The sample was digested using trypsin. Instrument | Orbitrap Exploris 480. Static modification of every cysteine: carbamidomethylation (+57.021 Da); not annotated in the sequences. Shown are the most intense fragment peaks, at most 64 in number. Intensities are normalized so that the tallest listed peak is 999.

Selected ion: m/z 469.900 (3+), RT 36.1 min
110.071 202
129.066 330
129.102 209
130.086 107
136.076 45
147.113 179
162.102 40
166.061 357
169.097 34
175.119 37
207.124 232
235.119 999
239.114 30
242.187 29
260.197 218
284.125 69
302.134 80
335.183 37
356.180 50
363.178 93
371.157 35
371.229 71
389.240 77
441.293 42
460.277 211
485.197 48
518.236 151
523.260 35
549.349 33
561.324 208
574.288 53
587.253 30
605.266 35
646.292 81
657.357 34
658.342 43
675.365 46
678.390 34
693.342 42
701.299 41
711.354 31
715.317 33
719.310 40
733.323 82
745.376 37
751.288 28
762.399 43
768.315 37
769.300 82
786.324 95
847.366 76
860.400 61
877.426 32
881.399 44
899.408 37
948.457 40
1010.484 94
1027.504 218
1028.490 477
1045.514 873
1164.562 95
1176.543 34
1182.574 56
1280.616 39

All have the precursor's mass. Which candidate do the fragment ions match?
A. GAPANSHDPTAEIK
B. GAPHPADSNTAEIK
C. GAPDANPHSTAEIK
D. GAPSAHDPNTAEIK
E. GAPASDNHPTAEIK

GAPHPADSNTAEIK, option B.

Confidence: 99%
Fragment ions:
110.07 → immonium H
129.07 → b2
129.10 → y1-H2O
130.09 → y1-NH3
147.11 → y1
169.10 → internal AP
207.12 → internal PH-CO
235.12 → internal PH
242.19 → y2-H2O
260.20 → y2
284.13 → internal PAD
302.13 → internal TAE
335.18 → a4
363.18 → b4
371.16 → internal PADS
371.23 → y3-H2O
389.24 → y3
460.28 → y4
485.20 → internal PADSN
518.24 → internal PHPAD
523.26 → y10²⁺
561.32 → y5
605.27 → internal PHPADS
646.29 → b7
657.36 → y6-H2O
658.34 → y6-NH3
675.37 → y6
715.32 → b8-H2O
733.32 → b8
745.38 → y7-NH3
762.40 → y7
847.37 → b9
860.40 → y8-NH3
877.43 → y8
948.46 → y9
1027.50 → y10-H2O
1028.49 → y10-NH3
1045.51 → y10
1164.56 → y11-H2O
1182.57 → y11